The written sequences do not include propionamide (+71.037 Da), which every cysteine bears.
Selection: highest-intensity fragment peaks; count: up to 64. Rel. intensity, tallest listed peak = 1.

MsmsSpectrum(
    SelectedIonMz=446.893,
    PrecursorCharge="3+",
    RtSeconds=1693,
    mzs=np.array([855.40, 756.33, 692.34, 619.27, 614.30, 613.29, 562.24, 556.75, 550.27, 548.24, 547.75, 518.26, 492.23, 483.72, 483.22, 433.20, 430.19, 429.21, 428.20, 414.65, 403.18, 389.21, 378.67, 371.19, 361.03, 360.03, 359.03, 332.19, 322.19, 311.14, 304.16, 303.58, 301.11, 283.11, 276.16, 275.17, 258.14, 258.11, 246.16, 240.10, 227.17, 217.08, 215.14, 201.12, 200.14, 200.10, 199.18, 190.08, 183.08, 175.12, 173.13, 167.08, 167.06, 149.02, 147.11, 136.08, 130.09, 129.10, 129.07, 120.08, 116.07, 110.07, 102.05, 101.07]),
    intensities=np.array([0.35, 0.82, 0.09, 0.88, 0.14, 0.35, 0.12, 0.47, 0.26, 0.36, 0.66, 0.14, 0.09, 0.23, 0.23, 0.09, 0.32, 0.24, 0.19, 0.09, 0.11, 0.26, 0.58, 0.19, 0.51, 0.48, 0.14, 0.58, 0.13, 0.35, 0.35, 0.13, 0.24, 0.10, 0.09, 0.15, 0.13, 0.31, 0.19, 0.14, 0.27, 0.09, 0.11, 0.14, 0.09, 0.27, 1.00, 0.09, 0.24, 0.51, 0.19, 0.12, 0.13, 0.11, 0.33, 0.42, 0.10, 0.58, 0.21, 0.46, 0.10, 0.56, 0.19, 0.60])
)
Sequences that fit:
* LLEQVHGEEER [very high]
Modified residues: none | Elemental formula: C56H91N17O21 | Monoisotopic mass: 1337.6575 Da | Share of listed intensity explained: 55% | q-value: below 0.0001 | Protein match: B-box and SPRY domain containing (BSPRY, F1MKU3) | Observed mass: 1337.657 Da
Peak identities: imm(Q) = 101.07 | imm(E) = 102.05 | imm(H) = 110.07 | y1 = 175.12 | a2 = 199.18 | b2 = 227.17 | EQ-H2O internal = 240.10 | EQ internal = 258.11 | y2 = 304.16 | LEQ internal = 371.19 | y6++ = 378.67 | b7++ = 389.21 | y7++ = 428.20 | y3 = 433.20 | y8-H2O++ = 483.22 | y8-NH3++ = 483.72 | y8++ = 492.23 | b9++ = 518.26 | y9-H2O++ = 547.75 | y9-NH3++ = 548.24 | y9++ = 556.75 | y4 = 562.24 | y10++ = 613.29 | y5 = 619.27 | y6 = 756.33 | y7 = 855.40

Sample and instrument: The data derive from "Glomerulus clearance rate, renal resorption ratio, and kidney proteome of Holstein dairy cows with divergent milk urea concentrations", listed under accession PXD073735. The sample originates from Bos taurus. Proteins were proteolysed with trypsin. Mass spectrometer used: Q Exactive HF.